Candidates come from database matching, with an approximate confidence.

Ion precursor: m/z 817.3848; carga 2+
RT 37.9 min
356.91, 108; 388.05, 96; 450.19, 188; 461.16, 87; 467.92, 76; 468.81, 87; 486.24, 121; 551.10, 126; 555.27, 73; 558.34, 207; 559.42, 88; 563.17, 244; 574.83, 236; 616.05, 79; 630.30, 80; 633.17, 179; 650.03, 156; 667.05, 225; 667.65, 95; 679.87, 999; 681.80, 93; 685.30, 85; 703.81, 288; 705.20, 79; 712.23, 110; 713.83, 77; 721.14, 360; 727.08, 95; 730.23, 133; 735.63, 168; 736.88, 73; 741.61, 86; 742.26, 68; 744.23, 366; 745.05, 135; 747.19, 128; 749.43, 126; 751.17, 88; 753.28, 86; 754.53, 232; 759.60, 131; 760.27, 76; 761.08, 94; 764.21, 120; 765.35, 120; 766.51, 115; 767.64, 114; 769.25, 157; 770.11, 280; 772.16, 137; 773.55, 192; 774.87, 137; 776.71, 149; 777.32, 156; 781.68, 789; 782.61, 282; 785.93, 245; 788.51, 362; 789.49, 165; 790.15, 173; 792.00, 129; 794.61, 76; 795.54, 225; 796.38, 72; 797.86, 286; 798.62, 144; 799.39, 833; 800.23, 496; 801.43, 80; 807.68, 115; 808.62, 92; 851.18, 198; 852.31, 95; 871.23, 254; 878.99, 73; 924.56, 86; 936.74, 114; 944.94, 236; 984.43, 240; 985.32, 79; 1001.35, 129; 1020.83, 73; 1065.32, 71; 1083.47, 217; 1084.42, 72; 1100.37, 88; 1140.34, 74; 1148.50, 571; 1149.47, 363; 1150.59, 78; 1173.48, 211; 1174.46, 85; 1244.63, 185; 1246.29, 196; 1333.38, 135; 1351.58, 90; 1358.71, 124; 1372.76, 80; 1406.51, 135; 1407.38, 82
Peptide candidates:
- NIC[+57.0215]YVITHGDAKDQ - 0.99
Formula: C69H108N20O24S
Theoretical neutral mass: 1632.7566 Da
Error: -1.0 ppm
Bonds covered: 10 of 13
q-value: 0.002
Fragment matches: 388.05: b3, 461.16: y4, 551.10: b4, 616.05: y6-NH3, 633.17: y6 or b5-NH3, 703.81: y12^2, 744.23: b13^2, 753.28: y7-NH3, 760.27: y13^2, 871.23: y8, 984.43: y9, 985.32: y9 M+1, 1001.35: b8, 1065.32: y10-H2O, 1083.47: y10, 1084.42: y10 M+1, 1173.48: b10, 1174.46: b10 M+1, 1244.63: b11, 1406.51: y12, 1407.38: y12 M+1

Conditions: The sample was digested using trypsin. Fragmentation = CID. MS2 resolution: low (0.5 m/z tolerance).